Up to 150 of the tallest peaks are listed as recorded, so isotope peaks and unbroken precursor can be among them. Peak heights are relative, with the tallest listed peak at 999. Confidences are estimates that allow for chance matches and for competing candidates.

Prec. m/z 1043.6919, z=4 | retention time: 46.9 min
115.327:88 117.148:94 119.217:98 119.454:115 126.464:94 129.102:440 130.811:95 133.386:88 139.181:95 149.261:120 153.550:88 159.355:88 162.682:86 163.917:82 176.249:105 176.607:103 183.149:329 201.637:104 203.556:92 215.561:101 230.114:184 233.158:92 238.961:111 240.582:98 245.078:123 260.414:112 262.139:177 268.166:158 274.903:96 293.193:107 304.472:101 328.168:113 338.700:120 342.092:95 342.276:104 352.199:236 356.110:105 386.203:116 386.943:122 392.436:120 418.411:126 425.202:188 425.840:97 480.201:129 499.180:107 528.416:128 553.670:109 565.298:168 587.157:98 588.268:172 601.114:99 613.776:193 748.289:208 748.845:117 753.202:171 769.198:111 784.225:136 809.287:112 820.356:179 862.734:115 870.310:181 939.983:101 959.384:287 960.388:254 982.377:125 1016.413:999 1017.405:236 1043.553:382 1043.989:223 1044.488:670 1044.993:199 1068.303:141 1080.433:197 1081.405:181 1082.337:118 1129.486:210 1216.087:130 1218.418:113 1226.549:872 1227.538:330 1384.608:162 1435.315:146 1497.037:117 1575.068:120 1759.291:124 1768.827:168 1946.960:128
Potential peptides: {"QEKPVN(+0.98)GEDKGDSGVDTQNSEGNADEEDPLGPNC(+57.02)YYDK": "35%", "QEKPVNGEDKGDSGVDTQN(+0.98)SEGNADEEDPLGPNC(+57.02)YYDK": "10%", "QEKPVNGEDKGDSGVDTQNSEGN(+0.98)ADEEDPLGPNC(+57.02)YYDK": "10%"}
Localization is not certain.
Neutral mass: 4170.738 Da
Annotation under the best match: y8 = 1016.41 | y10 = 1226.55 | y1-H2O = 129.10 | y7 = 959.38 | y7 13C = 960.39 | y9 = 1129.49 | y5 = 748.29 | y10 2+ = 613.78 | y3 = 425.20 | a2 = 230.11 | b16-NH3 2+ = 820.36 | y2 = 262.14 | y4 = 588.27 | b5-NH3 = 565.30 | int. PLG = 268.17 | y7 2+ = 480.20 | b3 = 386.20

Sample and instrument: Source species: Homo sapiens. The sample: clinical group: histologically normal; time: adult; material: testis; extract: basic reversed-phase peptide fractionation; method: basic reversed-phase fractionation, LTQ Orbitrap Elite; fraction: 12. Proteolysis: trypsin. Dissociation method: HCD.